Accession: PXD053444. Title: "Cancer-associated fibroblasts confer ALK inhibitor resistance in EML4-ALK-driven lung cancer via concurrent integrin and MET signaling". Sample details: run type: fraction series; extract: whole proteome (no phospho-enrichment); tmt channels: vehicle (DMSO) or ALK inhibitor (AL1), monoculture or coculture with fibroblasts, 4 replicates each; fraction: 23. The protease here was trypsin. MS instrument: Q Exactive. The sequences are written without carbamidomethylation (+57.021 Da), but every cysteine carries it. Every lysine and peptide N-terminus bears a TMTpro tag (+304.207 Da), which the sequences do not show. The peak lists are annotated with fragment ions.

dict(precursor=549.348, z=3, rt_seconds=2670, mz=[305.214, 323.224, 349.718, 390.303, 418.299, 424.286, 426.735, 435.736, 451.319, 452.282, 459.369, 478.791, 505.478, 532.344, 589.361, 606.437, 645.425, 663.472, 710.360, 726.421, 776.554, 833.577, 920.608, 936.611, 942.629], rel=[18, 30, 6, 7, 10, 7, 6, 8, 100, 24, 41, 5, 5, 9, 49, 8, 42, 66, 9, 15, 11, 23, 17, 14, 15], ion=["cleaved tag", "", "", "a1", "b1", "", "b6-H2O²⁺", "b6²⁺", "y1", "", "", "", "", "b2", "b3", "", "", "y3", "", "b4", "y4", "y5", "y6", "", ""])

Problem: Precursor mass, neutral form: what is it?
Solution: 1645.022 Da; that is (m/z − 1.00728) times 3.

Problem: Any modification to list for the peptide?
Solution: No, there is none to report.

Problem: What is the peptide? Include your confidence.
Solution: {"LNGHSGLIVK": "near certain"}